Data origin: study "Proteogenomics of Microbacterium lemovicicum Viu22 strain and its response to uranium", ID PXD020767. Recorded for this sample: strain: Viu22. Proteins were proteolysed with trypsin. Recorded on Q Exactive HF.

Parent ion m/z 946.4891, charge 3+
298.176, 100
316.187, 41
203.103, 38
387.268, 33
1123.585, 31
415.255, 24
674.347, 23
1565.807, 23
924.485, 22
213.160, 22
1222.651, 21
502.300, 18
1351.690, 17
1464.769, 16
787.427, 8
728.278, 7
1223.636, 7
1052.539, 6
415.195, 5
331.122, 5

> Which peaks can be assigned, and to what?
387.268 [y3 +LVR], 502.300 [y4 +D], 674.347 [y6 +GD], 787.427 [y7 +L], 924.485 [y8 +H], 1052.539 [y9 +Q], 1123.585 [y10 +A], 1222.651 [y11 +V], 1351.690 [y12 +E], 1464.769 [y13 +L], 1565.807 [y14 +T], 203.103 [b2 +TT], 316.187 [b3 +I], 415.255 [b4 +V], 298.176 [b3-H2O], 213.160 [internal-IV], 331.122 [internal-ESN]

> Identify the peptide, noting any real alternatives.
TTIVIDGESNEITLEVAQHLGDDLVR [secure, 99%]

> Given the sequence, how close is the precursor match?
Theory gives m/z 946.4891; the error is then 0.0 ppm.

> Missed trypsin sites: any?
There are none.